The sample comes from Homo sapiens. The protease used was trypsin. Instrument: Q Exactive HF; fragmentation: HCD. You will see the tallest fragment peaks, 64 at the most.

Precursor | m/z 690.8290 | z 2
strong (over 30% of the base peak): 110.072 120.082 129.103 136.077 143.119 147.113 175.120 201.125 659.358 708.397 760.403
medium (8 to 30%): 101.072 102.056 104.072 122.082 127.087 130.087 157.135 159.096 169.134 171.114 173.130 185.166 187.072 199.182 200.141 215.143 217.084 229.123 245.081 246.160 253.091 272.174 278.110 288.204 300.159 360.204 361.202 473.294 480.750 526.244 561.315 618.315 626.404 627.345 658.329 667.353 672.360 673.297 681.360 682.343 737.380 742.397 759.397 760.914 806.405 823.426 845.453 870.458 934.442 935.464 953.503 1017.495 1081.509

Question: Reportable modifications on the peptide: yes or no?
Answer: Affirmative: oxidation on M4 and oxidation on M6.

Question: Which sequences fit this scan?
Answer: DAIM(+15.99)QM(+15.99)WLNAR 99%

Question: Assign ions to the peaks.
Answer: 101.072 is imm Q, 175.120 is y1, 187.072 is b2, 246.160 is y2, 300.159 is b3, 360.204 is y3, 473.294 is y4, 659.358 is y5, 806.405 is y6, 934.442 is y7, 1081.509 is y8

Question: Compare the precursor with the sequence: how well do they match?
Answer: Error in ppm: +7.9 (calculated m/z 690.8236).

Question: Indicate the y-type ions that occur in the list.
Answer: y1, y2, y3, y4, y5, y6, y7 and y8.

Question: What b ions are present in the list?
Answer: b2 and b3.